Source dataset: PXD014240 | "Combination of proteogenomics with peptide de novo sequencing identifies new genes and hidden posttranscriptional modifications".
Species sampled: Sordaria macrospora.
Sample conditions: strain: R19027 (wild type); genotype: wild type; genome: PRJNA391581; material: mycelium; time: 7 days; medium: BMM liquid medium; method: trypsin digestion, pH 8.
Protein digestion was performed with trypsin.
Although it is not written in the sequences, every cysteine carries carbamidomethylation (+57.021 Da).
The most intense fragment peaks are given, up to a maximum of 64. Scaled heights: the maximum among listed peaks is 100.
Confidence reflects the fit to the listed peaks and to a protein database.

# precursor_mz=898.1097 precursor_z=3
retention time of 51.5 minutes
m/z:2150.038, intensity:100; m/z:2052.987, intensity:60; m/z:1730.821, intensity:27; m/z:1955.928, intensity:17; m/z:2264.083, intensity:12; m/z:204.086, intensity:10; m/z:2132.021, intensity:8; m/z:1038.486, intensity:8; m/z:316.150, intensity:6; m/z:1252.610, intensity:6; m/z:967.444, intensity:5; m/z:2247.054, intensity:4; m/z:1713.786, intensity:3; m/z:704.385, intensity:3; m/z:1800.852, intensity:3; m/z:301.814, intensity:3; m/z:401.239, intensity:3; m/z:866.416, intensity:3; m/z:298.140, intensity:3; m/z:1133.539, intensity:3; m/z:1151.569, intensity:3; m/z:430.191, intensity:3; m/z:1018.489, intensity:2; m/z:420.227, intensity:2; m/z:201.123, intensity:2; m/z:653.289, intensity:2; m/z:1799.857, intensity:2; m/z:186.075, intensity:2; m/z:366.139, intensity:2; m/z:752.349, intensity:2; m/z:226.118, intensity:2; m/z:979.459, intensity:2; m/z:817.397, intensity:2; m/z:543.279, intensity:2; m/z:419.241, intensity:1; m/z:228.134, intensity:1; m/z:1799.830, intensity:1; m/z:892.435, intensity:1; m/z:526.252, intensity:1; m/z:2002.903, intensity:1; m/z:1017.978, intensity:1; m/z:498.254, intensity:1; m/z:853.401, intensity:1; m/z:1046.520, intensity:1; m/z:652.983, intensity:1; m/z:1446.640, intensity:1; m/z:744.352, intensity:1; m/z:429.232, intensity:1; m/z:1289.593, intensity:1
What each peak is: y3 +PFR at 419.241, y5 +RE at 704.385, y14 2+ at 817.397, y15 +P at 1730.821, y17 +PQ at 1955.928, y18 +P at 2052.987, y19 +P at 2150.038, y20 +N at 2264.083, b2 +IS at 201.123, b3 +D at 316.150, b4 +I at 429.232, b5 +N at 543.279, y15-NH3 at 1713.786, y18-NH3 2+ at 1018.489, y19-H2O at 2132.021, y20-NH3 at 2247.054, b3-H2O at 298.140, b5-NH3 at 526.252, a4 at 401.239, p-NH3 3+ at 892.435, PQ internal at 226.118, IN internal at 228.134, PPPQ internal at 420.227, SDIN internal at 430.191
Rank 1: ISDINPPPQPPNPYASGQDREPFR (90%)
Modified residues: none
Molecular formula: C119H178N34O38
Monoisotopic mass: 2691.3041 Da
Precursor error: +1.2 ppm
Explained intensity: 80%
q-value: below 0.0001
Protein: Uncharacterized protein (SMACR_04199, A0A8S8ZGA8)
Organism: Sordaria macrospora
Measured neutral mass: 2691.307 Da
Residues the ladder does not order: I1-S2, P8-Q9, P11-D19, R20-E21, P22-R24